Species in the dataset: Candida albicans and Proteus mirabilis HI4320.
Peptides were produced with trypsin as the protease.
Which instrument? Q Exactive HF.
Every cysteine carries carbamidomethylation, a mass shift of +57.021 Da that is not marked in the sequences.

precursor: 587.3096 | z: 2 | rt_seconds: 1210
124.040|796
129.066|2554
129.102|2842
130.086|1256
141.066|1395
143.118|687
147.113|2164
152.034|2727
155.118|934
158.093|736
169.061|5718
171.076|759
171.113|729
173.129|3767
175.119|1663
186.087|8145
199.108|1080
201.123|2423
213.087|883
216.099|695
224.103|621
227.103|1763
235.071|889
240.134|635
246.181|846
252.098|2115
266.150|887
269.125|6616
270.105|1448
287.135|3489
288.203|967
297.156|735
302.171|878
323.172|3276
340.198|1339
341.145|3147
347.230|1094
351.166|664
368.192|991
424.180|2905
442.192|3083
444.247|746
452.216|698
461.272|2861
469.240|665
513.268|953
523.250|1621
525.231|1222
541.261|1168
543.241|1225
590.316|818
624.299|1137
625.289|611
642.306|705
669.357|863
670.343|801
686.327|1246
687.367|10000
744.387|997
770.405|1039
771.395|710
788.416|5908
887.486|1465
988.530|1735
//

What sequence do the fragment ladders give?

The precursor appears at m/z 587.3096 with charge 2+; its neutral mass is 1172.605 Da.

y series (read from the C-terminus; start 19.018, water plus a proton):
y1 147.113: +128.095 = K
y2 246.181: +99.068 = V
y3 347.230: +101.049 = T
y4 461.272: +114.042 = N
y5 590.316: +129.044 = E
y6 687.367: +97.051 = P
y7 788.416: +101.049 = T
y8 887.486: +99.070 = V
y9 988.530: +101.044 = T
The whole peptide (MH+) lies 185.08 above the last y ion, matching possibly A + N, or G + Q

Reading the b ions from the N-terminus, with a proton (1.007) as the start:
b2 186.087: +185.080 = possibly A + N, or G + Q
b3 287.135: +101.048 = T

Together the steps give {185.080}TVTPENTVK, with each open stretch written as its mass.

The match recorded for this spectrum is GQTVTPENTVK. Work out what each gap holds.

GQ accounts for the 185.080 gap (calc. 185.080).
Whole peptide: calculated 1172.604 Da, measured 1172.605.

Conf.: confident, 99%
Fragment ions: 687.367 y6, 186.087 b2, 269.125 b3-H2O, 788.416 y7, 169.061 b2-NH3, 173.129 internal-TV-CO, 287.135 b3, 341.145 internal-PEN, 442.192 internal-TPEN, 461.272 y4, 129.102 y1-H2O, 201.123 internal-TV, 147.113 y1, 227.103 internal-PE, 988.530 y9, 887.486 y8, 270.105 b3-NH3, 130.086 y1-NH3, 541.261 internal-PENTV, 347.230 y3, 199.108 internal-TP, 770.405 y7-H2O, 368.192 b4-H2O, 302.171 internal-TVT, 669.357 y6-H2O, 246.181 y2, 590.316 y5, 670.343 y6-NH3, 444.247 y8++, 158.093 a2, 171.113 internal-TP-CO, 771.395 y7-NH3, 216.099 internal-NT, 469.240 b5-H2O